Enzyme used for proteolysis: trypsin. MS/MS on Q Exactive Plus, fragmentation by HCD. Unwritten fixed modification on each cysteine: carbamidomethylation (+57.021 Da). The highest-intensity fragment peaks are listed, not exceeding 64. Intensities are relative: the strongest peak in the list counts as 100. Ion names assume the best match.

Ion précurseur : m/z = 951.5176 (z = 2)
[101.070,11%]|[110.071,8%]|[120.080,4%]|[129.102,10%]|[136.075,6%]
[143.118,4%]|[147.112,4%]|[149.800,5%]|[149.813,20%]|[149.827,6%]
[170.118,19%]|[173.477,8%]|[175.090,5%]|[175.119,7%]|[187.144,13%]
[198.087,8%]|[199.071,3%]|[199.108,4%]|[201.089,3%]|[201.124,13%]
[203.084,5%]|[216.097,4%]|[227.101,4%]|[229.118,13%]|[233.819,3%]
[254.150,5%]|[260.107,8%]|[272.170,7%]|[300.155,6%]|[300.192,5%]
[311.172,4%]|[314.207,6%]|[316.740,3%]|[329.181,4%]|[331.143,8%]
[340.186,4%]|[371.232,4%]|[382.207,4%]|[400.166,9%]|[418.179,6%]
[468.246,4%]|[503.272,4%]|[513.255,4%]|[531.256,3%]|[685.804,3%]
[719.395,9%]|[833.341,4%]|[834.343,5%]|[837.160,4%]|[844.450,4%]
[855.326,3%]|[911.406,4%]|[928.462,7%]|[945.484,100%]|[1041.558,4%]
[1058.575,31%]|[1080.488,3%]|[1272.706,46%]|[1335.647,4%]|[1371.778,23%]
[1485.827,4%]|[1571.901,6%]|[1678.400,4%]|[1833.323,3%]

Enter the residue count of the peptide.
16 residues.

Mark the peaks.
175.119 = y1; 719.395 = y6; 945.484 = y8; 1058.575 = y9; 1272.706 = y10; 1371.778 = y11; 1571.901 = y13; 203.084 = b2; 331.143 = b3; 418.179 = b4; 531.256 = b5; 844.450 = b7; 928.462 = y8-NH3; 1041.558 = y9-NH3; 400.166 = b4-H2O; 513.255 = b5-H2O; 175.090 = a2; 198.087 = QS-H2O internal; 201.124 = SL internal; 216.097 = QS internal; 260.107 = MQ internal; 300.192 = SLV internal; 311.172 = QSL-H2O internal; 314.207 = VK(+86.04) internal; 329.181 = QSL internal; 340.186 = IPE internal; 468.246 = PEIQ internal; 101.070 = imm Q

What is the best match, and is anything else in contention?
AMQSLVK(+86.04)IPEIQATMR
Confidence: 0.90